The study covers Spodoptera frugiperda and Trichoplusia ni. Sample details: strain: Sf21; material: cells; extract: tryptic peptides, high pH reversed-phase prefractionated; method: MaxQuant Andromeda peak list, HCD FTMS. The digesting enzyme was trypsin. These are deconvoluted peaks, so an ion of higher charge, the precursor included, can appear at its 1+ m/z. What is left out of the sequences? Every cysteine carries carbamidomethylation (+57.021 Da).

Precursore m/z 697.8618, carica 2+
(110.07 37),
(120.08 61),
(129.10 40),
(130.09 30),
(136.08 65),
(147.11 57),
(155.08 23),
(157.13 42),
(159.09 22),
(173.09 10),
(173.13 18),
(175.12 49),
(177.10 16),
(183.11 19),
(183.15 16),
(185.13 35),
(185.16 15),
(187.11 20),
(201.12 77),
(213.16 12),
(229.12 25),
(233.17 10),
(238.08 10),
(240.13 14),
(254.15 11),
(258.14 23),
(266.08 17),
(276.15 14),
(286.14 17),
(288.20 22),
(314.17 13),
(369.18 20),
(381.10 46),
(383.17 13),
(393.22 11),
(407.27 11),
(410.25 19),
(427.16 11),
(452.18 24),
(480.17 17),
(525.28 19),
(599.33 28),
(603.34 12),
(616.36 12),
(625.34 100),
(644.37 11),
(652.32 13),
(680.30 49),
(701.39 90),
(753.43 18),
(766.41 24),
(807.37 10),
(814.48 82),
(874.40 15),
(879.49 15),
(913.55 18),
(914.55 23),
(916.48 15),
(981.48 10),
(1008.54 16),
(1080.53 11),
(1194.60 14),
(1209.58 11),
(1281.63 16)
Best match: LSGEELYSELVR [0.99]
Precursor mass error: +0.1 ppm
Share of listed intensity explained: 23%
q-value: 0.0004
Order not fixed by the main ion series: S8-V11
Ion assignments: 136.08 (immonium Y); 173.13 (a2); 175.12 (y1); 183.11 (b2-H2O); 201.12 (b2); 240.13 (b3-H2O); 258.14 (b3); 369.18 (b4-H2O); 603.34 (y5); 766.41 (y6); 879.49 (y7); 1008.54 (y8); 1194.60 (y10); 1281.63 (y11)